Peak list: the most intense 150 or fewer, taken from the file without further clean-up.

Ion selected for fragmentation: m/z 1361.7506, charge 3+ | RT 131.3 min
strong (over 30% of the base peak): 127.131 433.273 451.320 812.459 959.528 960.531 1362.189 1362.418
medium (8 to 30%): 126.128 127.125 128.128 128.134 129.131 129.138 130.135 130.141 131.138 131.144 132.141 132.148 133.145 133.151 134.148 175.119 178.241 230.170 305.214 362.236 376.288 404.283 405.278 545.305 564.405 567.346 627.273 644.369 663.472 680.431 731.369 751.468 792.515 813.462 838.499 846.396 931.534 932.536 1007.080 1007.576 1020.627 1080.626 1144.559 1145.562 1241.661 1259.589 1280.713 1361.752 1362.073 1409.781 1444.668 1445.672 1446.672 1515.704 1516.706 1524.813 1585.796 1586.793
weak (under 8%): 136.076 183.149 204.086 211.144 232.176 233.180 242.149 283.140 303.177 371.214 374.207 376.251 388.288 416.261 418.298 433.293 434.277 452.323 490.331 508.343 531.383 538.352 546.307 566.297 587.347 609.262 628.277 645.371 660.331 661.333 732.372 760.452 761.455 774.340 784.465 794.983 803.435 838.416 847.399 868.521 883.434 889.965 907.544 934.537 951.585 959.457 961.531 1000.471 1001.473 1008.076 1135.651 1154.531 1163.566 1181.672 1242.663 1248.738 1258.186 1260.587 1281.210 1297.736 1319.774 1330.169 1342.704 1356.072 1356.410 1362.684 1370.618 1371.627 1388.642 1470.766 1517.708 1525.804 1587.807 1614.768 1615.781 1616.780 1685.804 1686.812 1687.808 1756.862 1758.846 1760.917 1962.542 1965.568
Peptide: (tmtpro)-VYLASLETLDNGK(tmtpro)PFQESYALDLDEVIK(tmtpro) - 0.99
Theoretical neutral mass: 4082.2285 Da | Error: +0.4 ppm | Explained intensity: 39% | Bonds covered: 20 of 27 | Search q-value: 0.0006 | Order taken from the database: L9-D10, G12-K13, P14-Y19
Assigned peaks:
126.128 reporter ion
127.125 reporter ion
127.131 reporter ion
128.128 reporter ion
128.134 reporter ion
129.131 reporter ion
129.138 reporter ion
130.135 reporter ion
130.141 reporter ion
131.138 reporter ion
131.144 reporter ion
132.141 reporter ion
132.148 reporter ion
133.145 reporter ion
133.151 reporter ion
134.148 reporter ion
136.076 Imm-Y
305.214 whole tag
376.288 a1
404.283 b1
451.320 y1
452.323 y1+i
564.405 y2
567.346 b2
663.472 y3
680.431 b3
751.468 b4
792.515 y4
838.499 b5
907.544 y5
951.585 b6
1007.080 b13^2
1007.576 b13^2+i
1008.076 b13^2+2i
1020.627 y6
1080.626 b7
1135.651 y7
1181.672 b8
1248.738 y8
1280.713 y17^2
1281.210 y17^2+i
1319.774 y9
1356.072 parent-17^3
1356.410 parent-17^3+i
1361.752 parent^3
1409.781 b10

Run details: In terms of species, the sample is from Homo sapiens. Sample details: strain: GSC456; material: glioblastoma stem cells; health: glioblastoma; fraction: 04. Cleaved with trypsin. The instrument was Orbitrap Fusion Lumos, and the fragmentation method was HCD.